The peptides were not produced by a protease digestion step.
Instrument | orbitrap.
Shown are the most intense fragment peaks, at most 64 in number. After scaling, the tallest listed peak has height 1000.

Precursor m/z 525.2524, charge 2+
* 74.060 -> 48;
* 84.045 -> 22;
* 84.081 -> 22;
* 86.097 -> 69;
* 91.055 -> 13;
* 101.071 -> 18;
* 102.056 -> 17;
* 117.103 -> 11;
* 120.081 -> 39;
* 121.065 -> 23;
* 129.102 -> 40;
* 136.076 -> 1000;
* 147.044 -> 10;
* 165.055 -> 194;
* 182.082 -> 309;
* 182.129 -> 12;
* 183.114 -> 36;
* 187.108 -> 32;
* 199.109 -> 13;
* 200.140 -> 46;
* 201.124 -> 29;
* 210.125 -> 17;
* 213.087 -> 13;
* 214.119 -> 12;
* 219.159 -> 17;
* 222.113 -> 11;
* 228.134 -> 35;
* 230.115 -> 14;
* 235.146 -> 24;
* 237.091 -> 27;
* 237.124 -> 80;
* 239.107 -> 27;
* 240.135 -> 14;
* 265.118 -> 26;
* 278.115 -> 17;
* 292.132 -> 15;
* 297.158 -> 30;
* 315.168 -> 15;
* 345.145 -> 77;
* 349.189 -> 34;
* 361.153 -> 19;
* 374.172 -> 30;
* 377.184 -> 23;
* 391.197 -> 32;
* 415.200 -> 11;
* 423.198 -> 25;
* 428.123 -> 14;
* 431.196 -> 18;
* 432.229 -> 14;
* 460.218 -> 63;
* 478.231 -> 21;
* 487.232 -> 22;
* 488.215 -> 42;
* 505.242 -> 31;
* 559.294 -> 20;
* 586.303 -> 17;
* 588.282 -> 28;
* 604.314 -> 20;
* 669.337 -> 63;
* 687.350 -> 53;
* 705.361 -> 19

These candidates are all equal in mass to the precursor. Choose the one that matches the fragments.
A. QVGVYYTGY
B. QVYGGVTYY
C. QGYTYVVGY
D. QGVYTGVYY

B, QVYGGVTYY. b and y ions that find a matching peak: 3 for A, 7 for B, 2 for C and 3 for D.

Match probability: 0.99
Peak identities: immonium T at 74.060; immonium Q-17 at 84.045; a1 at 101.071; immonium Y at 136.076; y1 at 182.082; int(VT-18) at 183.114; a2 at 200.140; int(VT) at 201.124; b2-18 at 210.125; int(GGV) at 214.119; b2 at 228.134; int(TY-28) at 237.124; int(TY) at 265.118; int(YGG) at 278.115; int(GGVT) at 315.168; y2 at 345.145; b3-17 at 374.172; int(VYGG) at 377.184; b3 at 391.197; b4-17 at 431.196; b5-18 at 487.232; b5-17 at 488.215; b5 at 505.242; b6-18 at 586.303; b6 at 604.314; b7-18 at 687.350; b7 at 705.361